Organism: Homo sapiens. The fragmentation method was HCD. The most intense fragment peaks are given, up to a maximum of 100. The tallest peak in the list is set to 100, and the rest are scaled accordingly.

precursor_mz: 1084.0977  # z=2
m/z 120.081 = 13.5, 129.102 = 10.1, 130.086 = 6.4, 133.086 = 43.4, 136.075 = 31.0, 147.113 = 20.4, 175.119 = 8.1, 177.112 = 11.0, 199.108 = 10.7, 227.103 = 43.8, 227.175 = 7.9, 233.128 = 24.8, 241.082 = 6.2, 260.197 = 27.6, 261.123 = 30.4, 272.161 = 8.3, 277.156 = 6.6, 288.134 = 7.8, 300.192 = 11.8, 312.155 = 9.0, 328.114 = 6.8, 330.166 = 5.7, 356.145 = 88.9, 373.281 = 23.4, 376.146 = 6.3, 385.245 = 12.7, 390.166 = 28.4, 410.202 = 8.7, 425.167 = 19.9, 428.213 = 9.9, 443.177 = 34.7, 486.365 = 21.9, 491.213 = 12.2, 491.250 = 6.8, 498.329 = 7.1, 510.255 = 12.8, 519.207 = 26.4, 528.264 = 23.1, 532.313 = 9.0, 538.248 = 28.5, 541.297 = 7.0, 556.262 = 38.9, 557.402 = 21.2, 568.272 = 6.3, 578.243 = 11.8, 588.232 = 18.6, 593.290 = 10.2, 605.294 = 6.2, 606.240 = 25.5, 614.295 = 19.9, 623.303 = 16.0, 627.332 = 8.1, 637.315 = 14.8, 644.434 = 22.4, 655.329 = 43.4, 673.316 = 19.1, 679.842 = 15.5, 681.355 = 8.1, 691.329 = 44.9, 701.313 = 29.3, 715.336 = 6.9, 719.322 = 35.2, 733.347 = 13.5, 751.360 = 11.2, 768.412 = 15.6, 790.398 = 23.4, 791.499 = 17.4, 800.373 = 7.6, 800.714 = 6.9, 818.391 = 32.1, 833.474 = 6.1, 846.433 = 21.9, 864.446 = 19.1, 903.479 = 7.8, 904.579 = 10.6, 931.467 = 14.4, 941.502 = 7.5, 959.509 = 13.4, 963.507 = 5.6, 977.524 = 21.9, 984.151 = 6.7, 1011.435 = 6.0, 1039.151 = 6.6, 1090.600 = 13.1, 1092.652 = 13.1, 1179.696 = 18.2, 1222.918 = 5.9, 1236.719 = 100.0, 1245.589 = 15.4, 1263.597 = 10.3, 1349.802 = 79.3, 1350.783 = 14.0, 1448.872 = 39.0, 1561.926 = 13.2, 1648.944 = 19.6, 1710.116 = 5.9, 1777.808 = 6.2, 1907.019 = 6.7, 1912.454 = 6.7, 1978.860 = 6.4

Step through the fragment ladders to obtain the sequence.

The precursor at m/z 1084.0977 with charge 2+ has a neutral mass of 2166.181 Da.

y ions in order from the C-terminus, measured from water plus a proton (19.018):
y1 147.113: +128.095 = K
y2 260.197: +113.084 = L/I
y3 373.281: +113.084 = L/I
y4 486.365: +113.084 = L/I
y5 557.402: +71.037 = A
y6 644.434: +87.032 = S
y7 791.499: +147.065 = F
y8 904.579: +113.080 = L/I
y ion 1179.696: +275.117 = a gap (could be F + Q, or K + M(+15.99), in either order)
y ion 1236.719: +57.023 = G
y ion 1349.802: +113.083 = L/I
y ion 1448.872: +99.070 = V
Difference between MH+ and the last y ion: 718.32 = a gap (residues unknown)

b ions read from the N-terminal end; the starting point is a proton (1.007):
b2 261.123: +260.116 = a gap (could be L/I + M(+15.99), or P + Y, in either order)
b3 390.166: +129.043 = E
b4 519.207: +129.041 = E
b5 606.240: +87.033 = S
b6 719.322: +113.082 = L/I
b7 818.391: +99.069 = V
b8 931.467: +113.076 = L/I
b ion 1263.597: +332.130 = a gap (residues unknown)

These steps get as far as [260.116]EESLVLG[275.117]LFSALLLK, leaving the gaps open. L = Leu or Ile.

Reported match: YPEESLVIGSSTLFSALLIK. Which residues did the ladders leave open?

YP accounts for the 260.116 gap (calc. 260.116).
SST accounts for the 275.117 gap (calc. 275.112).
Its calculated mass is 2166.182 Da, and the precursor gives 2166.181.

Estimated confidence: secure, 99%
Fragment ions:
- 120.081: imm F
- 129.102: y1-H2O
- 130.086: y1-NH3
- 136.075: imm Y
- 147.113: y1
- 199.108: int. PE-CO
- 227.103: int. PE
- 227.175: int. LL
- 233.128: a2
- 260.197: y2
- 261.123: b2
- 272.161: int. SAL
- 300.192: int. SLV
- 312.155: int. ESL-H2O
- 330.166: int. ESL
- 356.145: int. PEE
- 373.281: y3
- 385.245: int. SALL
- 390.166: b3
- 443.177: int. PEES
- 486.365: y4
- 491.213: a4
- 519.207: b4
- 556.262: int. PEESL
- 557.402: y5
- 578.243: a5
- 588.232: b5-H2O
- 606.240: b5
- 644.434: y6
- 655.329: int. PEESLV
- 691.329: a6
- 701.313: b6-H2O
- 719.322: b6
- 790.398: a7
- 791.499: y7
- 800.373: b7-H2O
- 818.391: b7
- 903.479: a8
- 904.579: y8
- 931.467: b8
- 1179.696: y11
- 1236.719: y12
- 1245.589: b12-H2O
- 1263.597: b12
- 1349.802: y13
- 1448.872: y14